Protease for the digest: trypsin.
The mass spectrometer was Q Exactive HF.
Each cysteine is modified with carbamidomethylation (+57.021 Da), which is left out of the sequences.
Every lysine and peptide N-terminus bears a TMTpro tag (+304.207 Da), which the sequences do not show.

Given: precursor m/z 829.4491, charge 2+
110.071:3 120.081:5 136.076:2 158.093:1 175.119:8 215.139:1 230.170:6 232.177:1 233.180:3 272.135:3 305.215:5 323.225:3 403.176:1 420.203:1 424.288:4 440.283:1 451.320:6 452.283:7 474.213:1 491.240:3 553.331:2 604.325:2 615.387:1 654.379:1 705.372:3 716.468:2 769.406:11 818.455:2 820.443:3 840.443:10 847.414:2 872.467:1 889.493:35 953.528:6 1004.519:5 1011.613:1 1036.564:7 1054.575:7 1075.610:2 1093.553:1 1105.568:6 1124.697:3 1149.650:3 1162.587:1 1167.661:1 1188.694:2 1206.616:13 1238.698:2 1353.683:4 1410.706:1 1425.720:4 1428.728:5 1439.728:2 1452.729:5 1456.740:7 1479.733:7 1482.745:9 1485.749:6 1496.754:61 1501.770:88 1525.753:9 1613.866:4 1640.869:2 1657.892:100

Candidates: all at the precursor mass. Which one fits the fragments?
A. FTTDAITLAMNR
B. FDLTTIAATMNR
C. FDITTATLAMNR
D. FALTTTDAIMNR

Pick A, FTTDAITLAMNR. b and y ions matched: 19 for A, 5 for B, 11 for C and 7 for D.

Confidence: secure
Explained peaks: 120.081 immonium F; 158.093 y1-NH3; 175.119 y1; 272.135 y2-NH3; 305.215 whole tag; 403.176 y3-NH3; 420.203 y3; 424.288 a1; 452.283 b1; 474.213 y4-NH3; 491.240 y4; 553.331 b2; 604.325 y5; 654.379 b3; 705.372 y6; 769.406 b4; 818.455 y7; 820.443 prec-H2O++; 840.443 b5; 872.467 y8-NH3; 889.493 y8; 953.528 b6; 1004.519 y9; 1036.564 b7-H2O; 1054.575 b7; 1105.568 y10; 1149.650 b8-H2O; 1167.661 b8; 1206.616 y11; 1238.698 b9; 1657.892 prec